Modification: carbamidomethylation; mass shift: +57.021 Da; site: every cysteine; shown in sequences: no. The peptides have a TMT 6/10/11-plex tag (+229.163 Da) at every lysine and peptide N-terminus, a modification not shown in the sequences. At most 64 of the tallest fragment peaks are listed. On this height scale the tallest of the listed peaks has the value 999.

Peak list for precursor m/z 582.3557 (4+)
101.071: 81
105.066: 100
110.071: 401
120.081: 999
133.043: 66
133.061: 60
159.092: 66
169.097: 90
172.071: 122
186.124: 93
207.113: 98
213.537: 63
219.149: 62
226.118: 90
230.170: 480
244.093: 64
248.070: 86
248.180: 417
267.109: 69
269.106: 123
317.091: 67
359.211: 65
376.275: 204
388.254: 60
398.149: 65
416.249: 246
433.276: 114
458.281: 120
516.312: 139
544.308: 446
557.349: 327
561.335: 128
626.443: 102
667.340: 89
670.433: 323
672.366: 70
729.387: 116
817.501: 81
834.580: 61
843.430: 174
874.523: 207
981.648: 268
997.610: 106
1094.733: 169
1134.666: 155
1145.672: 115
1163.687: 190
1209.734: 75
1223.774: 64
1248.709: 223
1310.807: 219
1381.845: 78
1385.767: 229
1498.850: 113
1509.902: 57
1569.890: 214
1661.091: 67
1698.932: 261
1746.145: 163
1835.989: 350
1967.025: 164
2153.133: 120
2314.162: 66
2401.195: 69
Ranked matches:
- EVVIFGAASELFTKK - 99%
Molecular formula: C101[13C]12H183N20[15N]3O28
Matched intensity: 36%
Cleavages seen: 13 of 14
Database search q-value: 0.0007
Protein: Hydroxymethylglutaryl-CoA lyase, mitochondrial (HMGCL, P35914)
Position in protein: 123-137
Taxon: Homo sapiens
Observed mass: 2325.394 Da
Matched peaks: [(120.081, "Imm-F"), (230.170, "tag ion"), (359.211, "b1"), (376.275, "y1"), (458.281, "b2"), (557.349, "b3"), (670.433, "b4"), (817.501, "b5"), (834.580, "y3"), (874.523, "b6"), (981.648, "y4"), (1094.733, "y5"), (1223.774, "y6"), (1310.807, "y7"), (1381.845, "y8"), (1509.902, "y10")]

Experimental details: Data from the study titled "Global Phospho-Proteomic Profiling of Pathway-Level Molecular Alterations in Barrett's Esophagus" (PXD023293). The sample was obtained from Homo sapiens. Recorded for this sample: material: esophageal biopsy; multiplexed: Barrett's esophagus, paired adjacent normal and non-Barrett's control biopsies. enzyme=trypsin. Acquired on Q Exactive HF-X. Charge deconvolution was applied to those fragments whose charge was readable.